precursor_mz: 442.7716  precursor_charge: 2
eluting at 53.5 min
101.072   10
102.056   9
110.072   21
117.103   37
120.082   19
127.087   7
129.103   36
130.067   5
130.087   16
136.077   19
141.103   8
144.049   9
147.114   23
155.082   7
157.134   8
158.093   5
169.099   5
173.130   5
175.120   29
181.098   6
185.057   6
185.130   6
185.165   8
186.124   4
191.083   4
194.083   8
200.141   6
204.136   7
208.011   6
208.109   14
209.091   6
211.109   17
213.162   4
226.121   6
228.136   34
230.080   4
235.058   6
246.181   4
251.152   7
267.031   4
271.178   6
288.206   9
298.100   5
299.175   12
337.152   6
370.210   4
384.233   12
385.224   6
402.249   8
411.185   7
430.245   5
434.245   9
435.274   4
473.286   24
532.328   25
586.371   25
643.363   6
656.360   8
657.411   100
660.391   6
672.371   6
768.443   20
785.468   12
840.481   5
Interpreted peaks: y1 175.120, y2 288.206, y3 402.249, y4 473.286, y5 586.371, y6 657.411, y7 785.468, b2 228.136, b3 299.175, y1-NH3 158.093, y3-NH3 385.224, y7-NH3 768.443, b2-NH3 211.109, a2 200.141, a3 271.178, int(AL-CO) 157.134, int(AL) 185.130, int(ALAN) 370.210, imm. Q 101.072
Best match: VQALANLR [confident, 99%]
PTMs: none
Calculated monoisotopic mass: 883.5240 Da
Error: +5.3 ppm
Bond coverage: 7 of 7
From protein: Vitellogenin domain-containing protein (A0A8R2R577)
Position in protein: 453-460
Observed mass: 883.529 Da
Order taken from the database: none

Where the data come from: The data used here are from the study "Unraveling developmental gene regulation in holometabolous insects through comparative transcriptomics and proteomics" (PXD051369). Sampled organism(s): Bombyx mori. The sample: material: whole animal; time: egg, freshly laid (white); stage: egg. The peptides come from proteins digested with trypsin. Tandem mass spectra were obtained on Orbitrap Exploris 480 by means of HCD fragmentation.